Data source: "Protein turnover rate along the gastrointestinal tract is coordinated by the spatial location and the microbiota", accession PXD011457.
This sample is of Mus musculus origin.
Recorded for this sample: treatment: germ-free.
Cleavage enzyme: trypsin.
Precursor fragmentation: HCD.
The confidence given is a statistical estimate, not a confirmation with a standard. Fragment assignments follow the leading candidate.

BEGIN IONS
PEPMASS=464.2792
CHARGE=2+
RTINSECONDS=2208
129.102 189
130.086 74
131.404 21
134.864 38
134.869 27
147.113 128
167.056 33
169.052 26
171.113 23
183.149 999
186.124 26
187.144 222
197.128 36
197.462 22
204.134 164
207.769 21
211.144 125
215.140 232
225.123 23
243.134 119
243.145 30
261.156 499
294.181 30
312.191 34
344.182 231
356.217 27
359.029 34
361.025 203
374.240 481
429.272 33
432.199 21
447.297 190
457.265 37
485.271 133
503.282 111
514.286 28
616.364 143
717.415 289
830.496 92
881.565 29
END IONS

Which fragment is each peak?
147.113 = y1 +K, 204.134 = y2 +G, 261.156 = y3 +G, 374.240 = y4 +L, 503.282 = y5 +E, 616.364 = y6 +L, 717.415 = y7 +T, 830.496 = y8 +I, 211.144 = b2 +PI, 312.191 = b3 +T, 129.102 = y1-H2O, 130.086 = y1-NH3, 186.124 = y2-H2O, 243.145 = y3-H2O, 485.271 = y5-H2O, 294.181 = b3-H2O, 183.149 = a2, 171.113 = LG internal, 187.144 = IT-CO internal, 197.128 = IT-H2O internal, 215.140 = IT internal, 225.123 = LE-H2O internal, 243.134 = LE internal, 344.182 = TLE internal, 356.217 = LEL internal, 457.265 = ITLE internal

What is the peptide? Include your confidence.
PITLELGGK, very strong

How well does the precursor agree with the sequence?
m/z calculated: 464.2791. Resulting error: +0.2 ppm.

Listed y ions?
y1, y2, y3, y4, y5, y6, y7 and y8.